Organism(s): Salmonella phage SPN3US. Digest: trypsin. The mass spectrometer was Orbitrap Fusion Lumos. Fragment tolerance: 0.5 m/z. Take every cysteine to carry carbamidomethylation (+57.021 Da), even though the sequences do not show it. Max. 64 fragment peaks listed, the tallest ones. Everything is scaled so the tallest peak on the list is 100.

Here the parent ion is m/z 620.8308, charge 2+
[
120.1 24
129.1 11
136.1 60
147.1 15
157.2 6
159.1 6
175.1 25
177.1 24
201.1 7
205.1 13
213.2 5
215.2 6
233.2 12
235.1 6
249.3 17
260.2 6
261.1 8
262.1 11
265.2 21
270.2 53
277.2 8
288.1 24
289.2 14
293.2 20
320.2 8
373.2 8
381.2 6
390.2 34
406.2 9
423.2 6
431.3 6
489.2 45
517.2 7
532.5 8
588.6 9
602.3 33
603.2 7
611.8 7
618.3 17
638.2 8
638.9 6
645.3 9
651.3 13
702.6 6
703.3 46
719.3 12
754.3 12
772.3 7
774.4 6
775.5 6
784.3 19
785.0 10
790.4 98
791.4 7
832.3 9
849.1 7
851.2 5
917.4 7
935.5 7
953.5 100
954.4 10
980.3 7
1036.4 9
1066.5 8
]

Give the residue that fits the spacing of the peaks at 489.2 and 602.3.
Between the peaks lies a gap of 113.1, matching leucine or isoleucine (L/I), for which the residue mass is 113.1.

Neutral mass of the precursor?
1239.647 Da, the result of (m/z minus 1.00728) times 2.

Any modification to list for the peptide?
No modification to report.

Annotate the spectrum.
y3 +GGR (289.2) | y4 +T (390.2) | y5 +V (489.2) | y6 +L (602.3) | y7 +T (703.3) | y8 +S (790.4) | y9 +Y (953.5) | b3 +SSI (288.1) | y2-NH3 (215.2) | y4-NH3 (373.2) | y8-H2O (772.3) | b3-H2O (270.2) | a2 (147.1) | a3 (260.2) | a4 (423.2) | y1 or b2 (175.1) | b11 or y10 (1066.5) | prec-H2O^2 (611.8) | immonium Y (136.1) | y6 M+1 (603.2) | y8 M+1 (791.4) | y9 M+1 (954.4)

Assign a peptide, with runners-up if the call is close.
SSIYSTLVTGGR, probability 99%

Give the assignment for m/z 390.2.
It is y4 at m/z 390.2: the last 4 residues (TGGR), charge 1+.

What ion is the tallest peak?
At m/z 953.5 the ion is y9, which denotes the last 9 residues (YSTLVTGGR), charge 1+.

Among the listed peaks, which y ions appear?
y3, y4, y5, y6, y7, y8 and y9.

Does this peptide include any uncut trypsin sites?
No.